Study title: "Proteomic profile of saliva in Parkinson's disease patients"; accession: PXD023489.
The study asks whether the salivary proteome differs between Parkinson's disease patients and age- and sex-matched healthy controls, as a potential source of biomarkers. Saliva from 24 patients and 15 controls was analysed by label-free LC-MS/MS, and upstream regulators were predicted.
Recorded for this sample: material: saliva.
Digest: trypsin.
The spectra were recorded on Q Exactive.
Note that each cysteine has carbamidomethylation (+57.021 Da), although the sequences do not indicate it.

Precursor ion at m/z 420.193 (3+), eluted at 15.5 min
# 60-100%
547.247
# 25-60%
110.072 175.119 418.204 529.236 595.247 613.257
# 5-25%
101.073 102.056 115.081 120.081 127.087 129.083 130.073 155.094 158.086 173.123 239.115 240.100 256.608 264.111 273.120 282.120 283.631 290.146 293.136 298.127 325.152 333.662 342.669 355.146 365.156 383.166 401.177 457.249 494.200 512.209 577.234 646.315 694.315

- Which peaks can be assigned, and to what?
  175.119,y1
290.146,y2
418.204,y3
547.247,y4
646.315,y5
282.120,b3
383.166,b4
512.209,b5
256.608,b5^2
613.257,b6
273.120,y2-NH3
401.177,y3-NH3
529.236,y4-H2O
264.111,b3-H2O
365.156,b4-H2O
494.200,b5-H2O
595.247,b6-H2O
298.127,b6-H2O^2
694.315,b7-H2O
239.115,internal-HT
102.056,imm. E
110.072,imm. H

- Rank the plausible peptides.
  - GSHTETVEQDR [0.99]

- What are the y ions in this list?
  y1, y2, y3, y4 and y5.

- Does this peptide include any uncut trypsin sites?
  Count: 0.

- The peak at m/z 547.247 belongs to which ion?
  The peak at m/z 547.247 is assigned to y4, which represents the last 4 residues (EQDR), charge 1+.

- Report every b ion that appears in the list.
  b3, b4, b5 and b6.